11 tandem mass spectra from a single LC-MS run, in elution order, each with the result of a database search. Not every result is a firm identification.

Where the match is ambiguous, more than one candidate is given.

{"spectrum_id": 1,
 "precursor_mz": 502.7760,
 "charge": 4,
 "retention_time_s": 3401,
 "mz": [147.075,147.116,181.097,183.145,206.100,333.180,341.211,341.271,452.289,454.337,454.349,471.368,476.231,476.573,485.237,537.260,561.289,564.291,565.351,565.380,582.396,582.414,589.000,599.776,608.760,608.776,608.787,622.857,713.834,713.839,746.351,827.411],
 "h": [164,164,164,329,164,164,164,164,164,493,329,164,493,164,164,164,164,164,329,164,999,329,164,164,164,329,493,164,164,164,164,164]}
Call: KLVLQPIGSGSTEHLDGEK
Match probability: 85%
Other possibilities: none in contention
Intensity explained: 42%
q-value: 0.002
Protein's organism: Chlamydomonas reinhardtii
Marked peaks: {"y3": 333.18, "y5": 561.29, "y12(2+)": 608.78, "y14(2+)": 713.84, "y14(3+)": 476.23, "b4": 454.34, "b5": 582.40, "y12-H2O(2+)": 599.78, "b5-NH3": 565.38, "internal LQPI": 452.29}

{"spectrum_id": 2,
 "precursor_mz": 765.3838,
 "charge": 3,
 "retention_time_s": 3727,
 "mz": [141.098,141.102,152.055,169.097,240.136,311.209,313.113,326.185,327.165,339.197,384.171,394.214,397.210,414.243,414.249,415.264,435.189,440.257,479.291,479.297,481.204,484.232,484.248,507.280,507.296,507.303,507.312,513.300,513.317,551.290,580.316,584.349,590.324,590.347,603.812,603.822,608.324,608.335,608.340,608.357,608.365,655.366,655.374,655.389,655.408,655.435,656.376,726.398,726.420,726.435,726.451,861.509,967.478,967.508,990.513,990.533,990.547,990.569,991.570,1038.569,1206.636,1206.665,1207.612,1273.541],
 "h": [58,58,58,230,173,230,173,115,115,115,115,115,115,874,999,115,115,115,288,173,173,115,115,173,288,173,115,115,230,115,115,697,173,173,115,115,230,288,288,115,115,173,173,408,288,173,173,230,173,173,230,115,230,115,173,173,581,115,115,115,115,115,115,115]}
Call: PAPAGITPGVEPAAGS(ph)DAAAVPAAR
Match probability: 90%
Other possibilities: none in contention
Intensity explained: 37%
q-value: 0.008
Marked peaks: {"y4": 414.25, "y5": 513.32, "y6": 584.35, "y7": 655.39, "y8": 726.42, "b2": 169.10, "b5": 394.21, "b6": 507.30, "b7": 608.34, "b11": 990.53, "y11-H3PO4": 967.51, "y11-H3PO4(2+)": 484.25, "y14-H3PO4": 1206.64, "y14-H3PO4(2+)": 603.81, "b7-H2O": 590.32, "a2": 141.10, "a6": 479.30, "internal APA": 240.14, "internal VEPA": 397.21}

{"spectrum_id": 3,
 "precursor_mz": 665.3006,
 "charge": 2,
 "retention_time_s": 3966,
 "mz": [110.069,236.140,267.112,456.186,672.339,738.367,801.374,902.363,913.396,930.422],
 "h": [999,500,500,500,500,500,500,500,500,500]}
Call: none found

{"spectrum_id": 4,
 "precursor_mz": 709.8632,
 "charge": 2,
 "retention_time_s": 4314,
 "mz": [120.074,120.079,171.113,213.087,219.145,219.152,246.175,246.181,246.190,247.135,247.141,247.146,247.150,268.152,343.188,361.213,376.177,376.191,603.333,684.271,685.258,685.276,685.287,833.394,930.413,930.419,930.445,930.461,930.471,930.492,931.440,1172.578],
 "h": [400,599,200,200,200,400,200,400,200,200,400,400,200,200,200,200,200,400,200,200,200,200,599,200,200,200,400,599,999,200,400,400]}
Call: FVELPDDELDVK
Match probability: 99%
Other possibilities: none in contention
Intensity explained: 37%
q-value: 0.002
Marked peaks: {"y2": 246.18, "y3": 361.21, "y5": 603.33, "y7": 833.39, "y8": 930.45, "y10": 1172.58, "b2": 247.15, "b3": 376.19, "a2": 219.15, "internal PDDELD": 685.28, "F immonium": 120.08}

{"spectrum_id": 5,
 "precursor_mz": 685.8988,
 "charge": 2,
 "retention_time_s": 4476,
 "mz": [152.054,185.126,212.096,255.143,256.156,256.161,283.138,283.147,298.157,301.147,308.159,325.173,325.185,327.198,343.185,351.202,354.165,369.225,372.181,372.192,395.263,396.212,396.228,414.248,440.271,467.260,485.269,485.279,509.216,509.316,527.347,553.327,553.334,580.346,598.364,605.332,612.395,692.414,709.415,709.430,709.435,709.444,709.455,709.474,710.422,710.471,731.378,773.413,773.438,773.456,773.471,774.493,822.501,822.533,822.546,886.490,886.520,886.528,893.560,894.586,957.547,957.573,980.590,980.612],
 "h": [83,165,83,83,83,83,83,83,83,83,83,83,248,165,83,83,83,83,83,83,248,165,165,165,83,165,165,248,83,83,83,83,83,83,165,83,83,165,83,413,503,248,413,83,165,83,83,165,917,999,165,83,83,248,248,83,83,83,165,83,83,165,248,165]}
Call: ALAASALPALVM(ox)AR
Match probability: 75%
Other possibilities: none in contention
Marked peaks: {"y5": 605.33, "y7": 773.44, "y8": 886.52, "y9": 957.55, "b2": 185.13, "b3": 256.16, "b4": 327.20, "b6": 485.27, "b7": 598.36, "y7-CH4SO": 709.43, "b5-H2O": 396.23, "b6-H2O": 467.26, "b7-H2O": 580.35, "internal AASA": 301.15, "internal LPAL": 395.26}

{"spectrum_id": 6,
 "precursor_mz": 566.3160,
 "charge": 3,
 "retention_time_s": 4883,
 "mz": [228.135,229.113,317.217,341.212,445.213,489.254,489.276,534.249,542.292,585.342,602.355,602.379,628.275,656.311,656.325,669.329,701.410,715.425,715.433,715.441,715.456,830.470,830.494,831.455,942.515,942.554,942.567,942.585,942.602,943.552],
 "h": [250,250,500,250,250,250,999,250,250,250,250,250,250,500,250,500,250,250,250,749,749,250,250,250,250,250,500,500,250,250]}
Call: NLEANNVGAVLLGDGLK
Match probability: 90%
Other possibilities: none in contention
Intensity explained: 31%
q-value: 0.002
Protein's organism: Chlamydomonas reinhardtii
Marked peaks: {"y3": 317.22, "y5": 489.28, "y6": 602.36, "y7": 715.43, "y10": 942.57, "b2": 228.14, "b6": 656.31}

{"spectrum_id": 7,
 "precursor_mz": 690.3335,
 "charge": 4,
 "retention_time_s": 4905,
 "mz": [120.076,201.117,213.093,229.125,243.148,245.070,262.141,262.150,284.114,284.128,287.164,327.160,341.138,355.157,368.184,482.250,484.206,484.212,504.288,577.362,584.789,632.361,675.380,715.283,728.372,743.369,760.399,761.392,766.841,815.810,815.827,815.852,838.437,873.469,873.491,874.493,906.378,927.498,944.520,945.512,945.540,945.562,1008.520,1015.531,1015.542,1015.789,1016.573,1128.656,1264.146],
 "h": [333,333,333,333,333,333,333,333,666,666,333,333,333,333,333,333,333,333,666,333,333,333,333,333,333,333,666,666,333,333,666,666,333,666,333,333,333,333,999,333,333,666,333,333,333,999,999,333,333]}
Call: RRS(ph)SS(ph)N(deam)GVAAPDAAELAALQQELSR
Match probability: 45%
Other possibilities: RRSS(ph)S(ph)NGVAAPDAAELAALQQELSR at M+1, 15%; RRS(ph)SS(ph)NGVAAPDAAELAALQQELSR at M+1, 15%; RRS(ph)S(ph)SNGVAAPDAAELAALQQELSR at M+1, 15%
Protein's organism: Chlamydomonas reinhardtii
Marked peaks (first sequence): {"y2": 262.15, "y4": 504.29, "y6": 760.40, "y7": 873.47, "y8": 944.52, "y9": 1015.54, "y10": 1128.66, "b4(2+)": 284.13, "b15(2+)": 815.81, "y6-NH3": 743.37, "y8-NH3": 927.50, "b15-H3PO4(2+)": 766.84, "internal PDAAE": 484.21}

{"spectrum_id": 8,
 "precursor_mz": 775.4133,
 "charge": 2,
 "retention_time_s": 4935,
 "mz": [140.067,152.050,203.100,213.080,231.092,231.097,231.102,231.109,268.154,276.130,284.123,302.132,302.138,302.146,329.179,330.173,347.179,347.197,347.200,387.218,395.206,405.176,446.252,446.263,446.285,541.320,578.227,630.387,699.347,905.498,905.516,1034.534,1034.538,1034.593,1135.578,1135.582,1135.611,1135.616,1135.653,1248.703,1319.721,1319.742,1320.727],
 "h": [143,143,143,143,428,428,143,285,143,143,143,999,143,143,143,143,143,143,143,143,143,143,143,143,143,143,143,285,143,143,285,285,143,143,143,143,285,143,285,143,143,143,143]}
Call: TEALTEFQAIVEAK
Match probability: 99%
Other possibilities: none in contention
Intensity explained: 44%
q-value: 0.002
Protein's organism: Chlamydomonas reinhardtii
Marked peaks: {"y3": 347.20, "y4": 446.26, "y6": 630.39, "y8": 905.52, "y9": 1034.54, "y10": 1135.61, "y11": 1248.70, "y12": 1319.72, "b2": 231.10, "b3": 302.13, "y3-H2O": 329.18, "y3-NH3": 330.17, "b3-H2O": 284.12, "a2": 203.10, "y12 M+1": 1320.73}

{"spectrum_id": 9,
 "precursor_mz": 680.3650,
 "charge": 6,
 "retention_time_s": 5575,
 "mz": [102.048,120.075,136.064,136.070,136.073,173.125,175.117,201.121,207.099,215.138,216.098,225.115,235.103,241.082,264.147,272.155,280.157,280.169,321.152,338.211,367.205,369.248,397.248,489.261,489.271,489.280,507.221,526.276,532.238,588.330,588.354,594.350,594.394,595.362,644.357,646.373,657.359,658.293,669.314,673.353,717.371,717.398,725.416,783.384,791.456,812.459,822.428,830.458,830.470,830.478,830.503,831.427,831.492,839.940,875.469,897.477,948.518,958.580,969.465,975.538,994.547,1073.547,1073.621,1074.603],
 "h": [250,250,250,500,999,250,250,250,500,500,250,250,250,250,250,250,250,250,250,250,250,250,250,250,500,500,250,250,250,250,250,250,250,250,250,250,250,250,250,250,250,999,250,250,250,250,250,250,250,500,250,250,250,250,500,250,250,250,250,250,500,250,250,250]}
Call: EILKQPQSSPLSVEEQVASLYAGTNGYLDKLEVSQVR at M+1
Match probability: 80%
Other possibilities: none in contention
Marked peaks: {"y1": 175.12, "y4": 489.28, "y5": 588.35, "y6": 717.40, "y7": 830.47, "y8": 958.58, "y9": 1073.62, "y15(2+)": 839.94, "y16(2+)": 875.47, "b16(2+)": 897.48, "y7-H2O": 812.46, "y15-NH3(2+)": 831.43, "b3-H2O": 338.21, "b5-NH3": 595.36, "b9-NH3": 994.55, "a2": 215.14, "internal PLSV": 397.25}

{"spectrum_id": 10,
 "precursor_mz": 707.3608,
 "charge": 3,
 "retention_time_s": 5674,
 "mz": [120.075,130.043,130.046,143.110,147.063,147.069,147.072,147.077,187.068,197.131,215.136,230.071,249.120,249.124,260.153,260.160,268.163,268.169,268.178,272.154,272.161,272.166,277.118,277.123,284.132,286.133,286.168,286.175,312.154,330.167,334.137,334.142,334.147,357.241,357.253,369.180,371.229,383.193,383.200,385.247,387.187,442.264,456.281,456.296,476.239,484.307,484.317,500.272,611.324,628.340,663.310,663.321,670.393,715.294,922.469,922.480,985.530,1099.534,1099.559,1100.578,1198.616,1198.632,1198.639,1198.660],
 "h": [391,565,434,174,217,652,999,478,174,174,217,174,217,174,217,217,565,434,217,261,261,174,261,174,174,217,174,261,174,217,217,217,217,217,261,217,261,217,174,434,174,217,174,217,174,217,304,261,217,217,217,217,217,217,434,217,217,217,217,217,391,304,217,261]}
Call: ITAVVADAEDNVFEGLTDLQ
Match probability: 90%
Other possibilities: none in contention
Intensity explained: 33%
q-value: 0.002
Protein's organism: Chlamydomonas reinhardtii
Marked peaks: {"y1": 147.08, "y2": 260.16, "y4": 476.24, "y8": 922.47, "b2": 215.14, "b3": 286.18, "b4": 385.25, "b5": 484.32, "b7": 670.39, "b11": 1099.53, "b12": 1198.62, "y6-H2O": 628.34, "b2-H2O": 197.13, "b3-H2O": 268.16, "a4": 357.25, "internal TAV": 272.16, "internal LTD": 330.17, "internal FEG": 334.14, "internal TAVV": 371.23, "internal GLTD": 387.19}

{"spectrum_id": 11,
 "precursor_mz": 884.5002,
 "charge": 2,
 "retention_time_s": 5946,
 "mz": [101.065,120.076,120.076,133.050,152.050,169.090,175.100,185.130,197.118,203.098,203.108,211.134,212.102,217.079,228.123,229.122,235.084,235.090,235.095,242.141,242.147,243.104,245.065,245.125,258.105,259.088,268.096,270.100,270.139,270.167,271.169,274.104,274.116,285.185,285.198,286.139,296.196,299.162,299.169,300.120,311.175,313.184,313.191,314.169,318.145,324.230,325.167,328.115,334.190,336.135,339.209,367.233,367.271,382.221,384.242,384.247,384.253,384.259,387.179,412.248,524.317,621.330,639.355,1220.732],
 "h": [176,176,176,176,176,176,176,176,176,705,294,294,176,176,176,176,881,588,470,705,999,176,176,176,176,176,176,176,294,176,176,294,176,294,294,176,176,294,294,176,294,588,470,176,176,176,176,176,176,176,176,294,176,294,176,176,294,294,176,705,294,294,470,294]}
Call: ALGAVPILAEDLGVITTD
Match probability: 45%
Other possibilities: none in contention
Marked peaks: {"y2": 235.09, "y3": 336.14, "b2": 185.13, "b3": 242.15, "b4": 313.18, "b5": 412.25, "y2-H2O": 217.08, "a5": 384.26}

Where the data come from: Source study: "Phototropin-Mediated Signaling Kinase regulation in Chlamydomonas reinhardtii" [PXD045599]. The biological material was derived from Chlamydomonas reinhardtii. Protease: trypsin. Instrument: TripleTOF 5600.